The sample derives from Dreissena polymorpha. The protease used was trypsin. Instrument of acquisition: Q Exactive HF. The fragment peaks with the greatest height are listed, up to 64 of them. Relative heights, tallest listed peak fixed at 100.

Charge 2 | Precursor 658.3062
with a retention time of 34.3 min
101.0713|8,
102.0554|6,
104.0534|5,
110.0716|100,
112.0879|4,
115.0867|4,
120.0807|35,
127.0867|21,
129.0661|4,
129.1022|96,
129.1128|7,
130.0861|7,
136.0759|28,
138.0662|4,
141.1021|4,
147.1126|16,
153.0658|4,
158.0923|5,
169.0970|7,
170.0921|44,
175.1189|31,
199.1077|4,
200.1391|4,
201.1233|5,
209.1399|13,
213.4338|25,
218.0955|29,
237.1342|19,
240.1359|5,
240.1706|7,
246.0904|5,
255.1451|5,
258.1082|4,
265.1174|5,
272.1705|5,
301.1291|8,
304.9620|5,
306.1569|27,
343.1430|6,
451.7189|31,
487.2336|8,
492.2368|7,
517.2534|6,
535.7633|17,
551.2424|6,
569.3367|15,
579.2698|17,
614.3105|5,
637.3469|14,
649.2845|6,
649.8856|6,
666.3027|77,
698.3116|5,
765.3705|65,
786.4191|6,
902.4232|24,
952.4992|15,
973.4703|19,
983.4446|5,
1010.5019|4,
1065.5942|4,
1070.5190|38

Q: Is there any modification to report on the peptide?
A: Yes, it is modified: carbamidomethylation on C9.

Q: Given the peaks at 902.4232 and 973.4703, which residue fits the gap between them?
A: Spacing 71.0471 -> alanine (A), residue mass 71.0371.

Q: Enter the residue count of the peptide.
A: Residue count: 11.

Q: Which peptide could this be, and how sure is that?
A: NMPAHVSPC(+57.02)FR (almost certain, 99%)

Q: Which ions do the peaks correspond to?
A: [(104.05, "immonium M"), (110.07, "immonium H"), (112.09, "immonium R-NH3"), (120.08, "immonium F"), (129.11, "immonium R"), (141.10, "int(PA-CO)"), (158.09, "y_1-NH3"), (169.10, "int(PA)"), (175.12, "y_1"), (209.14, "int(HV-CO)"), (218.10, "a_2"), (237.13, "int(HV)"), (246.09, "b_2"), (306.16, "int(PAH)"), (343.14, "b_3"), (451.72, "y_7^2+"), (487.23, "y_8^2+"), (535.76, "y_9^2+"), (551.24, "b_5"), (579.27, "y_4"), (666.30, "y_5"), (765.37, "y_6"), (902.42, "y_7"), (973.47, "y_8"), (1070.52, "y_9")]

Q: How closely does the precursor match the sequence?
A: +1.3 ppm, based on a calculated m/z of 658.3053.